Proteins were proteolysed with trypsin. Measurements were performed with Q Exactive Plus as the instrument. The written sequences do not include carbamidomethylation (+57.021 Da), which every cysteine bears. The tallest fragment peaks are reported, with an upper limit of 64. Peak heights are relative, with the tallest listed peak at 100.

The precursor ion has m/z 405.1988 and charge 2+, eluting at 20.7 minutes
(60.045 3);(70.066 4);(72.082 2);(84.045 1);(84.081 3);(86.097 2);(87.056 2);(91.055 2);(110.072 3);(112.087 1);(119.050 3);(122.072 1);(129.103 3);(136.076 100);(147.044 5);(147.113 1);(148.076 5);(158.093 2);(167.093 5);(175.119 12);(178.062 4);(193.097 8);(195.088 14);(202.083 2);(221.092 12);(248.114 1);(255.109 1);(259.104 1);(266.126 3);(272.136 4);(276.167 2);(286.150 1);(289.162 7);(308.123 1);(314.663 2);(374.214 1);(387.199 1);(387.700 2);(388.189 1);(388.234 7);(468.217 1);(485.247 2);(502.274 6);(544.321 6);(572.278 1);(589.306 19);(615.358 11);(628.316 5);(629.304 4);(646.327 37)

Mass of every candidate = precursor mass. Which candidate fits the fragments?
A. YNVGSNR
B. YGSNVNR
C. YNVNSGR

Option B, YGSNVNR. Matched ions (b and y): 3 for A, 8 for B and 2 for C.

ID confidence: firm
Peak assignments: Imm-Y (136.076) | y(6) (646.327) | y(5) (589.306) | y(1) (175.119) | b(2) (221.092) | a(2) (193.097) | y(2) (289.162) | y(3) (388.234) | y(4) (502.274) | y(6)-18 (628.316) | y(6)-17 (629.304) | y(2)-17 (272.136) | Imm-S (60.045) | Imm-V (72.082) | y(4)-17 (485.247) | y(1)-17 (158.093) | Imm-N (87.056) | y(6)-18^2 (314.663) | int(SN) (202.083) | Imm-R-17 (112.087) | b(3) (308.123) | int(GSN) (259.104) | y(5)-17 (572.278) | y(5)-18^2 (286.150)